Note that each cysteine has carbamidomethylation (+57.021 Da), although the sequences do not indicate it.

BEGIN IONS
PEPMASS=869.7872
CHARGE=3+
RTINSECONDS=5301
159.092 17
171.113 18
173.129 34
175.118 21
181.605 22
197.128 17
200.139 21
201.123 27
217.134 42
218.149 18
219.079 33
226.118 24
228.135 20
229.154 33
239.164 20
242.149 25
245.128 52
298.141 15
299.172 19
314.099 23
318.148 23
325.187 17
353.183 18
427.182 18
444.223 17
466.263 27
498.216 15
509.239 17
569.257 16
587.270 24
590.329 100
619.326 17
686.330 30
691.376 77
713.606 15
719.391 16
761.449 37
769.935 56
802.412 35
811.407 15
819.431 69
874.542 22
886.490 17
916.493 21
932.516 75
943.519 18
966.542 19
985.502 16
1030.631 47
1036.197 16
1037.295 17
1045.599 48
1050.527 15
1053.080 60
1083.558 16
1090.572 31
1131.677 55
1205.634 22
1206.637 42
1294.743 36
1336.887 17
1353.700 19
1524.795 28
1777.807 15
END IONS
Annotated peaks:
218.149,y2 +AK
590.329,y5 +PQF
691.376,y6 +T
819.431,y7 +Q
932.516,y8 +L
1045.599,y9 +I
1205.634,y10 +C
1524.795,y13 +TAF
587.270,b6
686.330,b7 +V
1083.558,b11
200.139,y2-H2O
201.123,y2-NH3
802.412,y7-NH3
314.099,b3-H2O
427.182,b4-H2O
498.216,b5-H2O
569.257,b6-H2O
228.135,int(AVG)
242.149,int(AAV)
299.172,int(GQL)
444.223,int(PQFA)
Possible sequences:
#1 EDSLAAVGQLVTAFCILQTPQFAK, high
Modifications: only the fixed ones | Formula: C117H187N29O36S | Precursor mass error: -0.6 ppm | Share of listed intensity explained: 41% | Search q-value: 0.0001 | Observed mass: 2606.340 Da | Residues whose order the peaks leave open: E1-A6, G8-V11, T12-F14, P20-F22, A23-K24

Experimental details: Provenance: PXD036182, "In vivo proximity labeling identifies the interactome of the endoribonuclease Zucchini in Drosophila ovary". Sample organism: Drosophila melanogaster. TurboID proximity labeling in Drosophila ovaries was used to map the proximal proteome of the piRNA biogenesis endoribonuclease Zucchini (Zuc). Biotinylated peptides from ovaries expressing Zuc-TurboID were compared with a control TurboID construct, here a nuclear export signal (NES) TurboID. Experimental condition: material: ovary; genotype: transgenic Zucchini-TurboID; treatment: bait: Zucchini-TurboID; extract: streptavidin-enriched biotinylated peptides. The sample was digested using trypsin. Instrument used: Orbitrap Eclipse. Fragmentation used: HCD.